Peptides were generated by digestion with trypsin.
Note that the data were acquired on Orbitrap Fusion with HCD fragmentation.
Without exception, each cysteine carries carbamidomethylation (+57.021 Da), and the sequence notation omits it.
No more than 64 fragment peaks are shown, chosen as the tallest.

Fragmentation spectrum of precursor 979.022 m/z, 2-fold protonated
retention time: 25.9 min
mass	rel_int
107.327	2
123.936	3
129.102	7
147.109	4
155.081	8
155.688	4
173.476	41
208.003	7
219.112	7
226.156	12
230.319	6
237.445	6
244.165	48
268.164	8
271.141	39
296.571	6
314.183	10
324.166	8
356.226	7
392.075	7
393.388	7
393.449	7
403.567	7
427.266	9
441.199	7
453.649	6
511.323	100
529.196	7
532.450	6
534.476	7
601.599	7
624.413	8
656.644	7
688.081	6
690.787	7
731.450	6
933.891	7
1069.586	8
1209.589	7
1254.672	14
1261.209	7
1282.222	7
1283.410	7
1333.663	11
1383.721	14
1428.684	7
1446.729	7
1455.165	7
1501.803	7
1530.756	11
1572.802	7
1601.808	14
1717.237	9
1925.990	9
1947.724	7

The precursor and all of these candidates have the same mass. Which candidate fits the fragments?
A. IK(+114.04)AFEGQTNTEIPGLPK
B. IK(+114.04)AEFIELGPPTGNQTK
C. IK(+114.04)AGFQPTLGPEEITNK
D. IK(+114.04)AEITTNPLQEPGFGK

A fits best. Looking at matched b and y ions, we get 12 for A, 5 for B, 4 for C and 4 for D.

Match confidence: 99%
Marked peaks: 244.165: y2+ +PK | 511.323: y5+ +PGL | 624.413: y6+ +I | 1069.586: y10+ | 1254.672: y12+ +GQ | 1383.721: y13+ +E | 1530.756: y14+ +F | 1601.808: y15+ +A | 356.226: b2+ +IK(+114.04) | 427.266: b3+ +A | 1333.663: b11+ | 1446.729: b12+ +I | 129.102: y1-H2O+ | 226.156: y2-H2O+ | 1428.684: b12-H2O+ | 155.081: internal-PG | 219.112: internal-AF | 268.164: internal-IPG | 314.183: internal-K(+114.04)A